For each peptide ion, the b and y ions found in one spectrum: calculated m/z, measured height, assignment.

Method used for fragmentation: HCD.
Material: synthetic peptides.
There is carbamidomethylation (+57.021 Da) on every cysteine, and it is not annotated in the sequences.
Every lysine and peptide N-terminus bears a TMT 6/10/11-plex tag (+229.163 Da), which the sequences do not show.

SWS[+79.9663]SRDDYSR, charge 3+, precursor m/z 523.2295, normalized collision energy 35
175.119   49 <y1>
262.151   11 <y2>
317.202   15 <b1>
406.188   7 <y6²⁺>
425.214   100 <y3>
449.704   86 <y7²⁺>
503.282   7 <b2>
540.241   33 <y4>
655.268   39 <y5>

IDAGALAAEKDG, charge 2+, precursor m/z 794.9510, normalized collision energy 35
343.254   42 <b1>
458.281   100 <b2>
529.318   21 <b3>
548.324   38 <y3>
586.340   26 <b4>
657.377   42 <b5>
677.367   17 <y4>
699.922   16 <b10²⁺>
748.404   27 <y5>
757.435   52 <b11²⁺>
770.461   37 <b6>
819.441   34 <y6>
841.498   31 <b7>
912.535   17 <b8>
932.525   17 <y7>
1003.562   8 <y8>
1041.578   14 <b9>
1060.584   17 <y9>
1131.621   28 <y10>
1246.648   25 <y11>

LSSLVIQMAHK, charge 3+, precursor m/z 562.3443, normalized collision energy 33
257.171   44 <y2²⁺>
292.690   19 <y3²⁺>
358.210   13 <y4²⁺>
376.276   63 <y1>
422.239   6 <y5²⁺>
478.781   7 <y6²⁺>
513.335   53 <y2>
517.318   11 <b3>
584.372   45 <y3>
630.402   58 <b4>
715.412   36 <y4>
729.471   100 <b5>
842.555   40 <b6>
843.471   13 <y5>
956.555   6 <y6>
970.613   17 <b7>
1101.654   4 <b8>
1172.691   5 <b9>

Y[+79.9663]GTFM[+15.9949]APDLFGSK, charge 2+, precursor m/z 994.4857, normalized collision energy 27
376.276   46 <y1>
463.308   24 <y2>
473.200   36 <b1>
520.329   72 <y3>
530.221   11 <b2>
631.269   16 <b3>
667.398   30 <y4>
778.337   19 <b4>
780.482   100 <y5>
895.509   5 <y6>
925.373   27 <b5>
992.561   73 <y7>
996.410   55 <b6>
1063.599   28 <y8>
1208.490   37 <b8>
1321.574   10 <b9>
1468.642   14 <b10>
1515.771   6 <y12>